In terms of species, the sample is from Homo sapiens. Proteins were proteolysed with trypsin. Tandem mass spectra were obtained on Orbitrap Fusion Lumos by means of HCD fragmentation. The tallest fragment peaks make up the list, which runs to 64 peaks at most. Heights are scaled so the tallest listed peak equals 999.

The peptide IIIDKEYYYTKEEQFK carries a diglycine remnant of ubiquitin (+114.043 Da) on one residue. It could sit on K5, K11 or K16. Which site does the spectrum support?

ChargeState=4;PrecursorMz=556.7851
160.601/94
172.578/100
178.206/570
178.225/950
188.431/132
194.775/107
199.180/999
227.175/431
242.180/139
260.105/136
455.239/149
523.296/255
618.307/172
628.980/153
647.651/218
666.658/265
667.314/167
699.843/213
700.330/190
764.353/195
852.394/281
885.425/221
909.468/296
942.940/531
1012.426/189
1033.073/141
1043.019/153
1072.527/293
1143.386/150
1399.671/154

What is seen for y10 2+ at 699.843, y7 at 909.468 and y8 at 1072.527 fits K5 and does not fit K11. It is K5, and not K16, that fits y10 2+ at 699.843, y7 at 909.468 and y8 at 1072.527. Site: K5. Peptide: IIIDK(gg)EYYYTKEEQFK.

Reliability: 0.99
Assigned peaks: a2 199.180, b2 227.175, y7 2+ 455.239, y9 2+ 618.307, y14 3+ 666.658, y10 2+ 699.843, y11 2+ 764.353, y12 2+ 885.425, y7 909.468, y13 2+ 942.940, y8 1072.527, b10-NH3 1399.671